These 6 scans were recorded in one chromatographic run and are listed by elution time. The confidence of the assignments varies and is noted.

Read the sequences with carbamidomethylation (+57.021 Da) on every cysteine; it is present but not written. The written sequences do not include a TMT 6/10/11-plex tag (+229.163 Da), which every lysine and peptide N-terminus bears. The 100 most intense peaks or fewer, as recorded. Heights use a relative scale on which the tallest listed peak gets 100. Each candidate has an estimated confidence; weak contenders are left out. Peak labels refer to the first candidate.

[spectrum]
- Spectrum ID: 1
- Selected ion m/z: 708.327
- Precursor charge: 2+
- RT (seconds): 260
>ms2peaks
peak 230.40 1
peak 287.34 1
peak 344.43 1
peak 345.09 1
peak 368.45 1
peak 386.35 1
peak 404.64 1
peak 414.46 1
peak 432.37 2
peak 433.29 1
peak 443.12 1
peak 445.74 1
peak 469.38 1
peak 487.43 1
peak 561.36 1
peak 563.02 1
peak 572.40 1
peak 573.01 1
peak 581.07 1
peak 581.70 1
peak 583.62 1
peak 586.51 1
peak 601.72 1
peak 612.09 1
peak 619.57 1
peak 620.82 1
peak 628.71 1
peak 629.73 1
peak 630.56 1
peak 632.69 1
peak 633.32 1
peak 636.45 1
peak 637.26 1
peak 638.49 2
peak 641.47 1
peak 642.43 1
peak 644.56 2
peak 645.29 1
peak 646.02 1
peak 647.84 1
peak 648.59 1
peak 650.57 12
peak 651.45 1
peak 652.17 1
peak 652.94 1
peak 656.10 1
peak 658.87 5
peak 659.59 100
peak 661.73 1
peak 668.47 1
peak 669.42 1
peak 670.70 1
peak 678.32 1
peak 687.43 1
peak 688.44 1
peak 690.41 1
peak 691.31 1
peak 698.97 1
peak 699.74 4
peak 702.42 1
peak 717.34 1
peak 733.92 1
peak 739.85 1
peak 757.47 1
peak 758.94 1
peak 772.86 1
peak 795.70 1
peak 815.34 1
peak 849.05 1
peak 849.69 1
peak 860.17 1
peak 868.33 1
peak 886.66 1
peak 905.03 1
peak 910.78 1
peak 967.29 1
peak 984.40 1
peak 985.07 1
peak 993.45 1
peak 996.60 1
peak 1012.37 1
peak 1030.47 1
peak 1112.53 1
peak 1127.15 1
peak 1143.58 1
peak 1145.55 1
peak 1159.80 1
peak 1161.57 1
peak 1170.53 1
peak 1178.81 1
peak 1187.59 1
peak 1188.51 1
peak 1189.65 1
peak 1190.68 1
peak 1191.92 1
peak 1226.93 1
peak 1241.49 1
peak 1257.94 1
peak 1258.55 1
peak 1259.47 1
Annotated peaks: 659.59 (precursor-H3PO4²⁺)
First choice: RTNS[Phospho]SEQER
Est. probability: 25%
Alternative assignments: RTNSS[Phospho]EQER, probability 20%; RT[Phospho]NSSEQER, probability 15%
Localization is not certain.
Precursor neutral mass: 1414.639 Da

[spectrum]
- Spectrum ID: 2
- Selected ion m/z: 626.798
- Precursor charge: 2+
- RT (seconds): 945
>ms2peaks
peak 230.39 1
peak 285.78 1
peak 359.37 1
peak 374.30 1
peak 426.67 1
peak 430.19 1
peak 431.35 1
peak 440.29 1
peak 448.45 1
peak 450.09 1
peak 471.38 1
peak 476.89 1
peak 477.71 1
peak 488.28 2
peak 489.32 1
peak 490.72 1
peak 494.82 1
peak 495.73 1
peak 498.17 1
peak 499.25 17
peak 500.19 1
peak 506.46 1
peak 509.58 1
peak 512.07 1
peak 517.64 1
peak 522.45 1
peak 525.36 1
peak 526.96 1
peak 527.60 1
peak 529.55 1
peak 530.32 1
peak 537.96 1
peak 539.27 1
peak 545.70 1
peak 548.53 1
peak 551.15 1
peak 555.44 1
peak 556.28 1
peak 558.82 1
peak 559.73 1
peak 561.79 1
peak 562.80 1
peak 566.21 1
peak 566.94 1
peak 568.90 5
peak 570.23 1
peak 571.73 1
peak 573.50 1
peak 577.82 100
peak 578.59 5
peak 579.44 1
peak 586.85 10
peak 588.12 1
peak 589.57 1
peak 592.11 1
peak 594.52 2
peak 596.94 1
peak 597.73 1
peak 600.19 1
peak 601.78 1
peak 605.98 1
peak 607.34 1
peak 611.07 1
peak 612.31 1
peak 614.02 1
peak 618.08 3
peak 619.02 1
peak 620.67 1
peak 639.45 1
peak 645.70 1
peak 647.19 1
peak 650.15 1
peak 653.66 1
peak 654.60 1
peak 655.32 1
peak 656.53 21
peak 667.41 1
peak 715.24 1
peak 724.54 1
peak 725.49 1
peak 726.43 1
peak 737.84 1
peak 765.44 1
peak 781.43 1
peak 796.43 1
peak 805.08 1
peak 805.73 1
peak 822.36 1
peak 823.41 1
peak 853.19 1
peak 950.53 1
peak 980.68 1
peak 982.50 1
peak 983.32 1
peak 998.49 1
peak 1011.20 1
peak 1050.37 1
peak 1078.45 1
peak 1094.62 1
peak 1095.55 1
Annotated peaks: 656.53 (y7) | 499.25 (b3-H3PO4) | 577.82 (precursor-H3PO4²⁺) | 618.08 (precursor-H2O²⁺) | 500.19 (b3-H3PO4 M+1)
First choice: EAS[Phospho]PAGGAQR
Est. probability: 90%
Alternative assignments: none close
Precursor neutral mass: 1251.581 Da

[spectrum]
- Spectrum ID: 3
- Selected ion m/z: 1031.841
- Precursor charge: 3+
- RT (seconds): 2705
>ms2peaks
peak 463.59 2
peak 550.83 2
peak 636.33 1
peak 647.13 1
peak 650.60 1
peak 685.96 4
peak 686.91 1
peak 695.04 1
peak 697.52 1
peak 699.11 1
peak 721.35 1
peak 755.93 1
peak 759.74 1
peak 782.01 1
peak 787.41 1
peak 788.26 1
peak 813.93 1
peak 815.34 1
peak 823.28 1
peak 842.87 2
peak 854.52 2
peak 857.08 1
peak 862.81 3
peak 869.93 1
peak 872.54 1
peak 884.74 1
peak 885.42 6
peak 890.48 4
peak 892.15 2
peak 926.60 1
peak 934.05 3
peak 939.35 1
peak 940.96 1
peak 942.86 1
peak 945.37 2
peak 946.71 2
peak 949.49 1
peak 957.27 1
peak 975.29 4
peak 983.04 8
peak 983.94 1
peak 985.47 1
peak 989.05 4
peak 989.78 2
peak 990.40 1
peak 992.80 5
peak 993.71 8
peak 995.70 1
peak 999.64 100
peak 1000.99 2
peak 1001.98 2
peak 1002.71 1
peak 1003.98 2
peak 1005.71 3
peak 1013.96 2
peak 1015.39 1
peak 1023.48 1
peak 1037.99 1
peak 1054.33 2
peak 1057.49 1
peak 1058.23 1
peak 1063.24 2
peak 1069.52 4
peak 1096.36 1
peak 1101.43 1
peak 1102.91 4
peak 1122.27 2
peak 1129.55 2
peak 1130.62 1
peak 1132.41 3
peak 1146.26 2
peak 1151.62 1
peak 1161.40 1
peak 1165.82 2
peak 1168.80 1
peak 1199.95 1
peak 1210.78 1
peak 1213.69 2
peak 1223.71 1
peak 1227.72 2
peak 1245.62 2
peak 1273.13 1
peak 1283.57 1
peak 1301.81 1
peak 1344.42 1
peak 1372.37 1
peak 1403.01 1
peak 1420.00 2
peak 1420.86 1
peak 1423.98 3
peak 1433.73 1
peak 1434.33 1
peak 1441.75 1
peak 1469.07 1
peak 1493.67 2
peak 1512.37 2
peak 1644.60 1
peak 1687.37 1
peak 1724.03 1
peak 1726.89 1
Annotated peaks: 890.48 (y6) | 685.96 (y10²⁺) | 989.05 (y15²⁺) | 862.81 (b11²⁺) | 1102.91 (b15²⁺) | 999.64 (precursor-H3PO4³⁺)
First choice: GKESQEQPVS[Phospho]DSHQQPNESSK
Est. probability: 65%
Alternative assignments: GKES[Phospho]QEQPVSDSHQQPNESSK, probability 25%; GKESQEQPVSDS[Phospho]HQQPNESSK, probability 10%
Localization is not certain.
From protein: SPARC-like protein 1 (Sparcl1, P70663)
Precursor neutral mass: 3092.501 Da

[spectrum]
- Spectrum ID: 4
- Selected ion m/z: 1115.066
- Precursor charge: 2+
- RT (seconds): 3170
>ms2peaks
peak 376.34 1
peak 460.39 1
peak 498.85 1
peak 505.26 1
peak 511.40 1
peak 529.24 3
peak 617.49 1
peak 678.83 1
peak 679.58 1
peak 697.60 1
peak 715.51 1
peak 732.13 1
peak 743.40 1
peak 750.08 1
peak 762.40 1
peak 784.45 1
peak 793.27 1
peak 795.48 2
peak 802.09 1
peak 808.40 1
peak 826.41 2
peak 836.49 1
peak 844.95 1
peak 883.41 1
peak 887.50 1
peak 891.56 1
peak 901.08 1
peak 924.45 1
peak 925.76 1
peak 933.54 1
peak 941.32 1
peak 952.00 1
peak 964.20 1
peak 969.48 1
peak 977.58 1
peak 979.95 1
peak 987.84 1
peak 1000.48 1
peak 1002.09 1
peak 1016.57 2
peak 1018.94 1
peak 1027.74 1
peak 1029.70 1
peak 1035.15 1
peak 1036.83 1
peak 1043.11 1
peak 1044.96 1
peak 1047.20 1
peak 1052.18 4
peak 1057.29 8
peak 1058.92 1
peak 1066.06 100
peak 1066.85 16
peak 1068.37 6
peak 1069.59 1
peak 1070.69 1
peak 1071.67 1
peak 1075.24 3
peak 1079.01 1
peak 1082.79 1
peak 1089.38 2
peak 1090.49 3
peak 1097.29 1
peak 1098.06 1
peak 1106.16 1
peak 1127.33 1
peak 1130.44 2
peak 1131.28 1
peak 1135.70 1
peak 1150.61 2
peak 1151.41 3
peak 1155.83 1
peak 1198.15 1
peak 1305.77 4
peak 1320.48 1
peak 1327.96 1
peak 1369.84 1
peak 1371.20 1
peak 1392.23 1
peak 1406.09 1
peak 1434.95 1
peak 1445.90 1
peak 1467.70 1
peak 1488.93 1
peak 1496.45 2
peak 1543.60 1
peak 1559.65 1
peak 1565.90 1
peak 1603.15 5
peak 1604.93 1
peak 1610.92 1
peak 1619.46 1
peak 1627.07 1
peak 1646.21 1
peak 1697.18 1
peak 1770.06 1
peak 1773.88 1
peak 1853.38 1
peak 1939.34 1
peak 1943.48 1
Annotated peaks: 1305.77 (y7) | 1603.15 (y10 +PAE) | 529.24 (b3-H3PO4) | 1369.84 (b9-H3PO4) | 1066.06 (precursor-H3PO4²⁺)
First choice: TES[Phospho]PAEGKEQEEK
Est. probability: 95%
Alternative assignments: none close
Precursor neutral mass: 2228.117 Da

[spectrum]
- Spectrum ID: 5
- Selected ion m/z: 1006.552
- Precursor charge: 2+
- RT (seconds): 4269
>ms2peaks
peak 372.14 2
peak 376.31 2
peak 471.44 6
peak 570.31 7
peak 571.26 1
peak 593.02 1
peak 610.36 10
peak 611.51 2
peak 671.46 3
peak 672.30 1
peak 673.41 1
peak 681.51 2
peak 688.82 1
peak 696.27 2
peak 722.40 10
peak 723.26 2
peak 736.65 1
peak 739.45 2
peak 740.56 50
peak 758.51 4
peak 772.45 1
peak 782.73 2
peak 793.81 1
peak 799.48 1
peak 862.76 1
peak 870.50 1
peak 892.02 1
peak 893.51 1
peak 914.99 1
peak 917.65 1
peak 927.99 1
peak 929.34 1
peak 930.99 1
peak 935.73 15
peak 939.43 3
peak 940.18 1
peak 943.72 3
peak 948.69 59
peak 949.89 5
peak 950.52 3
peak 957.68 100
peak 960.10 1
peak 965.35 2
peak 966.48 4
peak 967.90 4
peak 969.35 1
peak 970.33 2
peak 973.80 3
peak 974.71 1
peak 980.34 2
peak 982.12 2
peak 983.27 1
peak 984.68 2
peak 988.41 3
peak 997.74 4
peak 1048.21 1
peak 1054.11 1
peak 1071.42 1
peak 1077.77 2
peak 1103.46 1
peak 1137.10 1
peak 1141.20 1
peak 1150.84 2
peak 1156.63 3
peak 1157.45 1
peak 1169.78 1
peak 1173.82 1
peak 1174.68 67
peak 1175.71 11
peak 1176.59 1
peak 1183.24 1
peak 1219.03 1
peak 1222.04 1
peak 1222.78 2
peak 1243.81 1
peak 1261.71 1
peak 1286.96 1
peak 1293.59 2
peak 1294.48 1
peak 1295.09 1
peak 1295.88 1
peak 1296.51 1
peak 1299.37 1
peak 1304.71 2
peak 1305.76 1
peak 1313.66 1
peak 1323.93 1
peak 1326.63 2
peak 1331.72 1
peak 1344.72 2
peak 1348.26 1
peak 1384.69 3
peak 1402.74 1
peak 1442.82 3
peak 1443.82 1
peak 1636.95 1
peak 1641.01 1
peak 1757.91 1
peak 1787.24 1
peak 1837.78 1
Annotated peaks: 376.31 (y1 +K) | 610.36 (y3 +PH) | 681.51 (y4 +A) | 1077.77 (y8) | 1174.68 (y9 +P) | 1442.82 (y11 +TS[Phospho]) | 372.14 (b2 +AA) | 471.44 (b3 +V) | 570.31 (b4 +V) | 671.46 (b5 +T) | 935.73 (b7 +S[Phospho]P) | 1156.63 (y9-H2O) | 1344.72 (y11-H3PO4) | 740.56 (b6-H3PO4) | 1384.69 (b12-H2O) | 957.68 (precursor-H3PO4²⁺) | 997.74 (precursor-H2O²⁺) | 571.26 (b4 M+1) | 611.51 (y3 M+1) | 672.30 (b5 M+1) | 1157.45 (y9-H2O M+1) | 1175.71 (y9 M+1)
First choice: AAVVTS[Phospho]PPPTTAPHK
Est. probability: 98%
Alternative assignments: none close
From protein: Alpha-adducin (Add1, Q9QYC0)
Precursor neutral mass: 2011.089 Da

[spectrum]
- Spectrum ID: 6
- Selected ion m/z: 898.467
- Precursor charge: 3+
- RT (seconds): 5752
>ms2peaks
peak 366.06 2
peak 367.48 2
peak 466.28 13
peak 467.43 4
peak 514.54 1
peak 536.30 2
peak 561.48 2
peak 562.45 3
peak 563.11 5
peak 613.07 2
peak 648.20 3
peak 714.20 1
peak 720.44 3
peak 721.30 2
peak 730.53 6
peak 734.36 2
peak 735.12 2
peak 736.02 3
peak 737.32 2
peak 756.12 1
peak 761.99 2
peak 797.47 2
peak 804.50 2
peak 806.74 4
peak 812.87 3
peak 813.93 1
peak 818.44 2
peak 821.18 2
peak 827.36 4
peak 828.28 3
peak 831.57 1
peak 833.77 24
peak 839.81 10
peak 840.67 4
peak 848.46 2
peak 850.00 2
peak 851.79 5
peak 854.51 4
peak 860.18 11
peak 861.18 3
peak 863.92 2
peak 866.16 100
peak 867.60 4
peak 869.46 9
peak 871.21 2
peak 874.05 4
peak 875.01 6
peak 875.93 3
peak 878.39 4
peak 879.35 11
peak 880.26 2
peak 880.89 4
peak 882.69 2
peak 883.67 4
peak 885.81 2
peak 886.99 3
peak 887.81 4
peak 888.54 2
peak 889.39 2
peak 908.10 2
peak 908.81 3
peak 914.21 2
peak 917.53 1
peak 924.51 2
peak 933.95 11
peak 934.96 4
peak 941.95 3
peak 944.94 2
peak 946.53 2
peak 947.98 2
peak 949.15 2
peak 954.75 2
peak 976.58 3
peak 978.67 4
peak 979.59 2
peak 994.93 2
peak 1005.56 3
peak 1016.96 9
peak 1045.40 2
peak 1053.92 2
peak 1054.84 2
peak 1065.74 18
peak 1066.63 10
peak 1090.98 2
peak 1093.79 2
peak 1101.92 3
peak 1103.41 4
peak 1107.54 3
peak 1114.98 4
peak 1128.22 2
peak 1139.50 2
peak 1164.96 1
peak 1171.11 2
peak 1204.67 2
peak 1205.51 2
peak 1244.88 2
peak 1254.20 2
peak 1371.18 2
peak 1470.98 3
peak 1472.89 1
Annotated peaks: 466.28 (y4) | 730.53 (y6 +PS[Phospho]) | 720.44 (y12²⁺) | 1470.98 (b10) | 736.02 (b10²⁺) | 879.35 (y7-H2O) | 867.60 (b4-NH3) | 933.95 (b14-H3PO4²⁺) | 1065.74 (b16-H3PO4²⁺) | 866.16 (precursor-H3PO4³⁺) | 467.43 (y4 M+1)
First choice: KPLSVSPSTDGLRS[Phospho]PS[Phospho]PPPR
Est. probability: 90%
Alternative assignments: none close
Precursor neutral mass: 2692.379 Da

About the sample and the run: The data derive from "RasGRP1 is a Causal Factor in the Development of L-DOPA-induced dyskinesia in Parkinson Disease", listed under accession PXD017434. Organism(s): Mus musculus. Recorded for this sample: material: striatum; treatment: L-DOPA; extract: phosphopeptide enrichment (Fe-NTA). The sample was digested using trypsin. Mass spectrometer: Orbitrap Fusion. Fragmentation method: CID. Fragment m/z values are accurate only to about 0.5.